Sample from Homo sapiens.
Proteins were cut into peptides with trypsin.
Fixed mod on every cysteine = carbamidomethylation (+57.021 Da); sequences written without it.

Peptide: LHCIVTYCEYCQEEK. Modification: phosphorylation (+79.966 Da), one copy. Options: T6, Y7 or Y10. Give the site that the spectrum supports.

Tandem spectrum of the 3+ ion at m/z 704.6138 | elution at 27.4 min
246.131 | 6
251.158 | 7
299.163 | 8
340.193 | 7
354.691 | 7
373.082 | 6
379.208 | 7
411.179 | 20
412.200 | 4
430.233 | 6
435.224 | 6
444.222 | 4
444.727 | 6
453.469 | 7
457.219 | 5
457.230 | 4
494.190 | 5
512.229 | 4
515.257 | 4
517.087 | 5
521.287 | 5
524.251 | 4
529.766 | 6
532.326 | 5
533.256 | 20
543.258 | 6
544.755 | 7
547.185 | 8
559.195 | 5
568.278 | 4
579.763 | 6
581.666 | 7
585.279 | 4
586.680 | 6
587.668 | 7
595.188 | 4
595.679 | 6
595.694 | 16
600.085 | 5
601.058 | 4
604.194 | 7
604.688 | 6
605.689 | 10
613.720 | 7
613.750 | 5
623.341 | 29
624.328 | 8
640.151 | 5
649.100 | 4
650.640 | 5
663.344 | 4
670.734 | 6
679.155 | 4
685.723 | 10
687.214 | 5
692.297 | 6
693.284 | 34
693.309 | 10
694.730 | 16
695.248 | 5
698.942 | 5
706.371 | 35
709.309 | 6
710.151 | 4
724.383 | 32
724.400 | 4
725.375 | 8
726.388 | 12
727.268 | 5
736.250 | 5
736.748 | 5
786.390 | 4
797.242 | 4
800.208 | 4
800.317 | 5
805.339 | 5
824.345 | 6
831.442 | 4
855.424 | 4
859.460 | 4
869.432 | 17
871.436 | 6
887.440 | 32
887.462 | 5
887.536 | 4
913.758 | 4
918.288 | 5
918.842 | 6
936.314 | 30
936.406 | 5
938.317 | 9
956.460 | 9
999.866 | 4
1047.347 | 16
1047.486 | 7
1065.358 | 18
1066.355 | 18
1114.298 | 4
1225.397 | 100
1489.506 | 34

The modification is assigned to Y10: LHCIVTYCEY[+79.9663]CQEEK. Agreement with b7 at 887.440, y6 at 936.314 and y8 at 1225.397 is found for Y10 but not for Y7. Take b6 at 724.383, b7 at 887.440 and y8 at 1225.397: this evidence fits Y10 and not T6.

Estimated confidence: confident, 99%
Annotation: 533.256: y4, 693.284: y5, 936.314: y6, 1065.358: y7, 1225.397: y8, 694.730: y9++, 1489.506: y10, 999.866: y14++, 411.179: b3, 623.341: b5, 724.383: b6, 887.440: b7, 444.222: b7++, 1047.486: b8, 524.251: b8++, 918.842: b13++, 918.288: y6-H2O, 1047.347: y7-H2O, 604.194: y8-H2O++, 604.688: y8-NH3++, 685.723: y9-H2O++, 736.250: y10-H2O++, 736.748: y10-NH3++, 706.371: b6-H2O, 869.432: b7-H2O, 435.224: b7-H2O++, 579.763: b9-H2O++, 698.942: p-NH3+++, 1066.355: y7 isotope